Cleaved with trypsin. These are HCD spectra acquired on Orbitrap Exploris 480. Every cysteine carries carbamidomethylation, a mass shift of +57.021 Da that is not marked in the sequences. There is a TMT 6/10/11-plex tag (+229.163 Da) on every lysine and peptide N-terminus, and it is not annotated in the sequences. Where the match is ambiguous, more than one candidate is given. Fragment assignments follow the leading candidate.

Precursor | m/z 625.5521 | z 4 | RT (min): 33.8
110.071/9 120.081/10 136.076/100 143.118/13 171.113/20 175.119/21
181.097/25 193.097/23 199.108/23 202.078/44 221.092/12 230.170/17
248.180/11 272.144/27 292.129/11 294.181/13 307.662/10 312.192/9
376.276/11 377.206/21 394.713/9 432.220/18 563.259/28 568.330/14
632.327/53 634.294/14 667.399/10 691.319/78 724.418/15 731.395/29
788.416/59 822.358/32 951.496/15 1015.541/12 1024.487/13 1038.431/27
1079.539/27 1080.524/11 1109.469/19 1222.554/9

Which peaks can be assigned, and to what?
y1 +R = 175.119, y3 +QE = 432.220, y4 +M = 563.259, y5 +A = 634.294, y6 +G = 691.319, y7 +M = 822.358, y9 +SE = 1038.431, y10 +A = 1109.469, y11 +L = 1222.554, b1 +M(ox) = 377.206, b4 +PSA = 632.327, b5 +V = 731.395, b6 +G = 788.416, b8 +YQ = 1079.539, b4-CH4SO = 568.330, b5-CH4SO = 667.399, b6-CH4SO = 724.418, b8-CH4SO = 1015.541, int AV-CO = 143.118, int AV = 171.113, int PT-H2O = 181.097, int GY-CO = 193.097, int PT = 199.108, int GY = 221.092, int YQ = 292.129, int PTL-H2O = 294.181, int PTL = 312.192, imm(Y) = 136.076, intact tag = 230.170

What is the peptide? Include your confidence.
* M(ox)PSAVGYQPTLASEMGAMQER - 99%

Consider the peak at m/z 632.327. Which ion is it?
At m/z 632.327: b4, corresponding to the first 4 residues (MPSA), charge 1+.

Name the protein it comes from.
ATP synthase subunit beta (atpD, A0A1Z3W0T5, Chryseobacterium indologenes), residues 299 to 319; the same sequence is also encoded elsewhere (other genes: 1).

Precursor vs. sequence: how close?
m/z calculated: 625.5524. Resulting error: -0.5 ppm.